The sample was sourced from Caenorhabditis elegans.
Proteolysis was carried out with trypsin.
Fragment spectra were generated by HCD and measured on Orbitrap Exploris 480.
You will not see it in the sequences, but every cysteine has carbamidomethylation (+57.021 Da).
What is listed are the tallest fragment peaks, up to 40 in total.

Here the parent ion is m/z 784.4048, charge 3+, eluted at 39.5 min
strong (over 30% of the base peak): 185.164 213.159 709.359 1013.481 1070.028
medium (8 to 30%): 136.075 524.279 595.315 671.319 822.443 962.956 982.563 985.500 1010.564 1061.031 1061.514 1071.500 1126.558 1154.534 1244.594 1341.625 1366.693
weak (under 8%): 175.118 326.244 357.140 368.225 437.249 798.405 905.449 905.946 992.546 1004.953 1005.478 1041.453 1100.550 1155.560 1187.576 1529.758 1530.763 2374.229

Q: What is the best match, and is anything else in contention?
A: VILTDRPNTPGSDYINASYVR (prob. 0.99)

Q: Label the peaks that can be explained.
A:
- imm. Y, 136.075
- y1, 175.118
- a2, 185.164
- b2, 213.159
- b3, 326.244
- internal PGSD, 357.140
- y3, 437.249
- y4, 524.279
- y5, 595.315
- y12^2, 671.319
- y6, 709.359
- y7, 822.443
- y16^2, 905.449
- b17-NH3^2, 905.946
- y17^2, 962.956
- a9, 982.563
- y8, 985.500
- b9-H2O, 992.546
- y18-NH3^2, 1004.953
- b9, 1010.564
- y18^2, 1013.481
- y19-H2O^2, 1061.031
- y19-NH3^2, 1061.514
- y19^2, 1070.028
- y9, 1100.550
- y20^2, 1126.558
- y10, 1187.576
- y11, 1244.594
- y12, 1341.625
- b13, 1366.693
- b14, 1529.758
- b14 iso1, 1530.763

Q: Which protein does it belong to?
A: Tyrosine-protein phosphatase non-receptor type ptp-2 (ptp-2, G5EC24), residues 309 to 329.